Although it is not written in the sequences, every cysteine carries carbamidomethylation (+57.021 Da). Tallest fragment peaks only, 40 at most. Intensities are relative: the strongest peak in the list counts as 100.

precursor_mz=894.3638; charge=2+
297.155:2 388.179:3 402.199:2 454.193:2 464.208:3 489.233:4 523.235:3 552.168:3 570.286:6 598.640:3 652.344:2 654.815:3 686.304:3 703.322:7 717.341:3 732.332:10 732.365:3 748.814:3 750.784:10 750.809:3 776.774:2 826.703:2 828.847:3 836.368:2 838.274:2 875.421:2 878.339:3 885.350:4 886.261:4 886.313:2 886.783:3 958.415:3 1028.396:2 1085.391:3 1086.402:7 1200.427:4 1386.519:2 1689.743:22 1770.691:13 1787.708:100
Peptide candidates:
  SSINSVDGES(+79.97)PNGSSDR, 90%
Calculated mass: 1786.7007 Da | Precursor error: +6.9 ppm | Intensity explained: 61% | Backbone bonds with an ion: 7 of 16 | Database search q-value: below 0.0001 | Observed mass: 1786.713 Da | Residues the ladder does not order: S1-I3, G8-S10, P11-G13, S14-R17
Interpreted peaks: precursor+ = 1787.708, y14++ = 750.784, y7+ = 732.332, b7+ = 703.322, b6-H2O+ = 570.286, b5+ = 489.233, precursor-H2O++ = 885.350, y11+ = 1200.427, y4+ = 464.208, b10-H3PO4+ = 958.415, b7-NH3+ = 686.304, y10+ = 1085.391, y13+ = 1386.519, b4+ = 402.199

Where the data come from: Sample organism: Homo sapiens. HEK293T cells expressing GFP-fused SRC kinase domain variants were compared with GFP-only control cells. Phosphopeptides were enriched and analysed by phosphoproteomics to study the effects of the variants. The sample: strain: HEK293T; material: cell lysate; extract: TiO2 phosphopeptide enrichment. Digestion enzyme: trypsin.